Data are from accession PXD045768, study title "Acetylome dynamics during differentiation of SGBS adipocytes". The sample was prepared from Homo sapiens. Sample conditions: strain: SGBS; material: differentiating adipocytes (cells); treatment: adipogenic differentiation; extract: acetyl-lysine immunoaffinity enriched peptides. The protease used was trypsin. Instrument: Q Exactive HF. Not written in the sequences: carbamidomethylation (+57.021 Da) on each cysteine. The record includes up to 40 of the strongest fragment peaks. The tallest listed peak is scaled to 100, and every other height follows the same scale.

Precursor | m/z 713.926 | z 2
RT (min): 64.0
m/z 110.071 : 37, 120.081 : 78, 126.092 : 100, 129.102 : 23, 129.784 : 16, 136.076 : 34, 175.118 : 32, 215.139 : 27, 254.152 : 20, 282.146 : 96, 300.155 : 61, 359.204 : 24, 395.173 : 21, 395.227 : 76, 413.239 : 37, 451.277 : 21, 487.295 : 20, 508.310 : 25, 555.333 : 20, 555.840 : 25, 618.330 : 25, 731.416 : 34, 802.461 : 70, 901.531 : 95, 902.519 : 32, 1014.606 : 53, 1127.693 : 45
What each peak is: y1+ = 175.12, y3+ = 359.20, y4+ = 487.30, y5+ = 618.33, y6+ = 731.42, y7+ = 802.46, y8+ = 901.53, y8++ = 451.28, y9+ = 1014.61, y10+ = 1127.69, b2+ = 300.16, b3+ = 413.24, y10-NH3++ = 555.84, b2-H2O+ = 282.15, b3-H2O+ = 395.23, b4-H2O+ = 508.31, imm. K(ac)-NH3 = 126.09
Peptide: EK[+42.0106]LIVALMKPSR (near certain)
Mods: acetylation on K2; Formula: C64H115N17O17S; Intensity explained: 73%; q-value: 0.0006; Species: Homo sapiens; Neutral mass: 1425.837 Da; Specificity: one end was not made by the enzyme; Order not fixed by the main ion series: E1-K2, P10-S11